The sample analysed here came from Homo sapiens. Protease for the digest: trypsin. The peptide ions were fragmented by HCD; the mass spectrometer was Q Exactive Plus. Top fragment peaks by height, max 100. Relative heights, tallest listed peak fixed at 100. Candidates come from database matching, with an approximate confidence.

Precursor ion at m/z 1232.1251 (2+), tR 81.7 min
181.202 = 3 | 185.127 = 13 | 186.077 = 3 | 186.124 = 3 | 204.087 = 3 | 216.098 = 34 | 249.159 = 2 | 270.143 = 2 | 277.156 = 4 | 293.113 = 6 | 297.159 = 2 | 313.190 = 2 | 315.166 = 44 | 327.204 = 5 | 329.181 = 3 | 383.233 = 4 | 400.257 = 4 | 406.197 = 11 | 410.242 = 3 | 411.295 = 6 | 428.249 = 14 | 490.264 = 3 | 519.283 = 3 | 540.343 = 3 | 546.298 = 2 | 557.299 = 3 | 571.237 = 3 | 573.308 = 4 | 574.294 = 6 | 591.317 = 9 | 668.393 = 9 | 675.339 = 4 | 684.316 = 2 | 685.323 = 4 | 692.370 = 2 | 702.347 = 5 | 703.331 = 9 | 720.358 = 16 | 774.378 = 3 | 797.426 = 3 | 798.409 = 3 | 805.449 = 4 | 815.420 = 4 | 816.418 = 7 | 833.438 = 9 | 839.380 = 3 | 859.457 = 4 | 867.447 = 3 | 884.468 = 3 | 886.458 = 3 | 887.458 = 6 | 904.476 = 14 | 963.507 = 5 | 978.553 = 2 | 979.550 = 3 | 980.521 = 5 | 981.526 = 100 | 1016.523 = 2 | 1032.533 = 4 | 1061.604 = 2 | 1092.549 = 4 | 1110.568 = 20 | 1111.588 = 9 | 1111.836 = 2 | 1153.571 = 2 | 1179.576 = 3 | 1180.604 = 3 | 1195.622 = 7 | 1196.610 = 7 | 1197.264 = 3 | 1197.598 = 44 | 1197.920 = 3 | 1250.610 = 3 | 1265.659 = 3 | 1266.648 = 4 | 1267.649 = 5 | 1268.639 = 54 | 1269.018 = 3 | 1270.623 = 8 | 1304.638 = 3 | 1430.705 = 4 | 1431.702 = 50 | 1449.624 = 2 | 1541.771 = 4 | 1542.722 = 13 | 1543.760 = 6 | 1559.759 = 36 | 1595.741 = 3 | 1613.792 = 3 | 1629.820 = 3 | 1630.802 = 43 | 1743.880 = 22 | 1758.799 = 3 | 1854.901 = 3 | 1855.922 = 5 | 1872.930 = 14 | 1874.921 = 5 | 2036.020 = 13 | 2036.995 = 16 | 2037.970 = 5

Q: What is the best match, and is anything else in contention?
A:
1) TNVLYELAQYASEPSEQELLR[Label:13C(6)15N(4)], 0.99

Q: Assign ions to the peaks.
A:
* 185.127 = y1
* 216.098 = b2
* 249.159 = internal-LY-28
* 277.156 = internal-LY
* 293.113 = internal-YE
* 297.159 = b3-18
* 313.190 = internal-LAQ
* 315.166 = b3
* 327.204 = internal-NVL
* 400.257 = a4
* 406.197 = internal-LYE
* 410.242 = b4-18
* 411.295 = y3
* 428.249 = b4
* 490.264 = internal-NVLY
* 519.283 = internal-LYEL
* 540.343 = y4
* 571.237 = internal-PSEQE
* 573.308 = b5-18
* 574.294 = b5-17
* 591.317 = b5
* 668.393 = y5
* 684.316 = internal-PSEQEL
* 702.347 = b6-18
* 703.331 = b6-17
* 720.358 = b6
* 797.426 = y6
* 805.449 = a7
* 815.420 = b7-18
* 816.418 = b7-17
* 833.438 = b7
* 867.447 = y7-17
* 884.468 = y7
* 886.458 = b8-18
* 887.458 = b8-17
* 904.476 = b8
* 963.507 = y8-18
* 981.526 = y8
* 1032.533 = b9
* 1092.549 = y9-18
* 1110.568 = y9
* 1179.576 = y10-18
* 1195.622 = b10
* 1197.598 = y10
* 1250.610 = y11-18
* 1266.648 = b11
* 1267.649 = b11 isotope
* 1268.639 = y11
* 1431.702 = y12
* 1541.771 = y13-18
* 1542.722 = y13-17
* 1559.759 = y13
* 1613.792 = y14-17
* 1630.802 = y14
* 1743.880 = y15
* 1854.901 = y16-18
* 1855.922 = y16-17
* 1872.930 = y16
* 2036.020 = y17

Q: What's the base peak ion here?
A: The peak at m/z 981.526 is y8: the last 8 residues (PSEQELLR), charge 1+.

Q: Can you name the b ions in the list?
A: b2, b3, b4, b5, b6, b7, b8, b9, b10 and b11.

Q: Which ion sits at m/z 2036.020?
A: At m/z 2036.020: y17, corresponding to the last 17 residues (YELAQYASEPSEQELLR), charge 1+.

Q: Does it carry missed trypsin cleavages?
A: No site was missed.